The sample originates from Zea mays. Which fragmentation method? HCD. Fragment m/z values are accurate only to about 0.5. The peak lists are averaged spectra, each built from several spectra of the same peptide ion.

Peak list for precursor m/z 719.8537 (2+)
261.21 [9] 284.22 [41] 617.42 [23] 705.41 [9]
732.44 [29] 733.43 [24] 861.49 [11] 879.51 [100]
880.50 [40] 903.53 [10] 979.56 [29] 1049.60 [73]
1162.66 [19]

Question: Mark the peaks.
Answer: y7 at 879.51 | y9 at 1049.60 | y2 at 284.22 | y7 isotope at 880.50 | y6 at 732.44 | y5 at 617.42 | y10 at 1162.66 | y7-H2O at 861.49

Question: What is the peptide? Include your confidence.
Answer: EFIAVFDDFAHK
Reliability: high, 99%
Other contenders: -

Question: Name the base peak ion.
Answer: The ion y7 accounts for m/z 879.51: the last 7 residues (FDDFAHK), charge 1+.

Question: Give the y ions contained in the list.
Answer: y2, y5, y6, y7, y9 and y10.